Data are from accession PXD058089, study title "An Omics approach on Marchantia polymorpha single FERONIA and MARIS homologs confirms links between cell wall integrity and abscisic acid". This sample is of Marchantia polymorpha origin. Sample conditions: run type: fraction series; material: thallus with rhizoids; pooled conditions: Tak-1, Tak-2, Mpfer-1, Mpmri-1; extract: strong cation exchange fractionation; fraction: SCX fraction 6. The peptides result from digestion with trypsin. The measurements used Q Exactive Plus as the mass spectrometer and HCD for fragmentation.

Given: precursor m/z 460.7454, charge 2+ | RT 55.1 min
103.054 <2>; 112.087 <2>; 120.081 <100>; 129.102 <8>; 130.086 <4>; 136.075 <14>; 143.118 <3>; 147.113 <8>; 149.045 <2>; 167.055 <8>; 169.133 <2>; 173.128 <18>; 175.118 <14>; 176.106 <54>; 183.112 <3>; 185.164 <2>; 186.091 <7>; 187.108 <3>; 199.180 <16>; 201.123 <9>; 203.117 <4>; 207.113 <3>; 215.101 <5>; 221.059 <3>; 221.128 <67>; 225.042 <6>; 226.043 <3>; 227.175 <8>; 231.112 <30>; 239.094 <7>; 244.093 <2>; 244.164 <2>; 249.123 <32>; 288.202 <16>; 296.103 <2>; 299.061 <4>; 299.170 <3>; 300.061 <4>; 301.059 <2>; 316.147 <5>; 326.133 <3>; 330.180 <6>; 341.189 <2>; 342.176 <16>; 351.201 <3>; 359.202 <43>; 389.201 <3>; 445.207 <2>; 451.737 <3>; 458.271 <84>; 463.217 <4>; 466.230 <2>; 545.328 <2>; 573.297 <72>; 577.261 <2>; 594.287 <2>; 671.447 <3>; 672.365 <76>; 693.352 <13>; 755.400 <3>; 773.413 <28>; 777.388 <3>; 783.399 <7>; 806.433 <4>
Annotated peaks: 112.087 [R-NH3 immonium]; 120.081 [F immonium]; 173.128 [internal TV-CO]; 175.118 [y1]; 183.112 [internal TV-H2O]; 187.108 [internal VD-CO]; 201.123 [internal TV]; 215.101 [internal VD]; 221.128 [a2]; 231.112 [b2-H2O]; 249.123 [b2]; 316.147 [internal TVD]; 330.180 [b3-H2O]; 341.189 [y3-H2O]; 342.176 [y3-NH3]; 359.202 [y3]; 445.207 [b4-H2O]; 451.737 [precursor-H2O^2]; 458.271 [y4]; 463.217 [b4]; 573.297 [y5]; 672.365 [y6]; 755.400 [y7-H2O]; 773.413 [y7]
Proposed sequence: FTVDVPSR (0.99)
Modifications: none | Chemical formula: C41H65N11O13 | Theoretical neutral mass: 919.4763 Da | Precursor error: -0.1 ppm | Cleavages seen: 6 of 7 | Order not shown by the fragments: P6-S7